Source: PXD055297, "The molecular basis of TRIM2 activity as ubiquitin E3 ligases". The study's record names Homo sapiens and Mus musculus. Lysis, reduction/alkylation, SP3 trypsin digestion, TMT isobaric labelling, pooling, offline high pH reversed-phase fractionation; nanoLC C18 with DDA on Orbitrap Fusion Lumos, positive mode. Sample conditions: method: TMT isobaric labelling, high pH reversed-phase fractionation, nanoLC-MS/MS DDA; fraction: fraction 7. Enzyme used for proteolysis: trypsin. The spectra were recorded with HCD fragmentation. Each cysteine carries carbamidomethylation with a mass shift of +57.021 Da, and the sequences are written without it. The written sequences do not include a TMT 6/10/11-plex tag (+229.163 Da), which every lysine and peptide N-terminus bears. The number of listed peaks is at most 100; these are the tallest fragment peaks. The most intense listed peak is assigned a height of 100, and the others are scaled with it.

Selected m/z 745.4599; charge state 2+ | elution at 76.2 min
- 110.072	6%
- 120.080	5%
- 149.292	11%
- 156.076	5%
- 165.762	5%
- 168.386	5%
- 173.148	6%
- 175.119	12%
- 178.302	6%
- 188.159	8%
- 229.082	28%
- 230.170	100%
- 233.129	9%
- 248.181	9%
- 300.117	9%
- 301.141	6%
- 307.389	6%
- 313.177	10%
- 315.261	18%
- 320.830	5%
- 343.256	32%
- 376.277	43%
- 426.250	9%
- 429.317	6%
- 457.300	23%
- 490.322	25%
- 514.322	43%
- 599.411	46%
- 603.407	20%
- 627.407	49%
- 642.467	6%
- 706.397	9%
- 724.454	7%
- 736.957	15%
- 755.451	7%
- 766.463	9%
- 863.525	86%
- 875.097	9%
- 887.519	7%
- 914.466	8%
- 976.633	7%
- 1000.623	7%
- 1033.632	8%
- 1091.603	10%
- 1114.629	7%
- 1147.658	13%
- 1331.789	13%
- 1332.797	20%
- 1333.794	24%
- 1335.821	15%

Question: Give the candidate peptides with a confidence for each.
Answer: LNGLPYLNK
Estimated confidence: 0.99

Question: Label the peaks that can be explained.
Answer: tag ion = 230.170; y5 = 863.525; b4 = 627.407; a4 = 599.411; b3 = 514.322; y1 = 376.277; b1 = 343.256; y2 = 490.322; b2 = 457.300; y3 = 603.407; a1 = 315.261; precursor-NH3 2+ = 736.957; y4 = 766.463; y7 = 1033.632; b5 = 724.454; b6 = 887.519

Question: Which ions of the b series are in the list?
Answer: b1, b2, b3, b4, b5 and b6.

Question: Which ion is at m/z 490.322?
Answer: The ion at m/z 490.322 is y2, corresponding to the last 2 residues (NK), charge 1+.

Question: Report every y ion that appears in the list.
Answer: y1, y2, y3, y4, y5 and y7.

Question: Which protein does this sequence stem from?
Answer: Exostosin-like 3 (EXTL3, O43909, Homo sapiens), residues 683 to 691 (other genes whose proteins hold it: 1).